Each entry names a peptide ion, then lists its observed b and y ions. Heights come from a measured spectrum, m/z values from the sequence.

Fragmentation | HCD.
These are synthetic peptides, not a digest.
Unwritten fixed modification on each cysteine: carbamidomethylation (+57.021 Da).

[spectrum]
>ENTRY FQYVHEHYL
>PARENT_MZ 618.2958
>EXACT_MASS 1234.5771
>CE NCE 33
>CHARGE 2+
132.102 : 2 [y1]
276.134 : 100 [b2]
295.165 : 30 [y2]
349.666 : 6 [y5 2+]
399.201 : 3 [y6 2+]
432.224 : 47 [y3]
439.198 : 26 [b3]
471.217 : 17 [b7 2+]
480.732 : 6 [y7 2+]
538.266 : 3 [b4]
544.762 : 5 [y8 2+]
552.749 : 4 [b8 2+]
561.267 : 17 [y4]
675.325 : 7 [b5]
698.326 : 49 [y5]
797.394 : 26 [y6]
804.367 : 19 [b6]
941.426 : 30 [b7]
960.457 : 67 [y7]
1088.516 : 3 [y8]

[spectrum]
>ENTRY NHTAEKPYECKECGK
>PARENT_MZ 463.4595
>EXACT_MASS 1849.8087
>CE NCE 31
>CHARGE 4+
147.113 : 7 [y1]
204.134 : 10 [y2]
252.109 : 41 [b2]
353.157 : 12 [b3]
364.165 : 18 [y3]
389.696 : 4 [b7 2+]
390.835 : 58 [y9 3+]
391.170 : 57 [y6 2+]
424.194 : 9 [b4]
455.691 : 16 [y7 2+]
493.208 : 18 [y4]
500.227 : 9 [y12 3+]
533.910 : 29 [y13 3+]
535.749 : 4 [b9 2+]
537.223 : 28 [y8 2+]
553.237 : 21 [b5]
568.908 : 4 [b14 3+]
579.596 : 4 [y14 3+]
585.750 : 100 [y9 2+]
615.764 : 4 [b10 2+]
621.302 : 10 [y5]
649.797 : 10 [y10 2+]
681.331 : 6 [b6]
714.318 : 3 [y11 2+]
781.333 : 10 [y6]
910.376 : 15 [y7]
1073.439 : 11 [y8]

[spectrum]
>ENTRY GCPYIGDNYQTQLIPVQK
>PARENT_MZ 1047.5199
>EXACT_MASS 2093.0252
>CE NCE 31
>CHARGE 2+
147.113 : 2 [y1]
218.059 : 9 [b2]
275.171 : 12 [y2]
315.112 : 4 [b3]
471.293 : 100 [y4]
478.175 : 10 [b4]
584.377 : 9 [y5]
591.260 : 5 [b5]
697.461 : 3 [y6]
825.519 : 2 [y7]
926.567 : 4 [y8]
938.994 : 3 [y16 2+]
1054.625 : 2 [y9]
1217.689 : 2 [y10]
1331.732 : 1 [y11]
1503.780 : 8 [y13]
1616.864 : 2 [y14]

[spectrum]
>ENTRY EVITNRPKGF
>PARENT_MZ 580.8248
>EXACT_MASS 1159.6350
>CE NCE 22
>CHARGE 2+
166.086 : 5 [y1]
223.108 : 9 [y2]
229.118 : 69 [b2]
342.202 : 21 [b3]
405.727 : 3 [b7 2+]
410.227 : 10 [y7 2+]
443.250 : 7 [b4]
466.769 : 100 [y8 2+]
469.775 : 11 [b8 2+]
498.285 : 59 [b9 2+]
516.303 : 15 [y9 2+]
604.357 : 12 [y5]
713.394 : 89 [b6]
718.399 : 27 [y6]
819.447 : 92 [y7]
932.531 : 75 [y8]
938.542 : 5 [b8]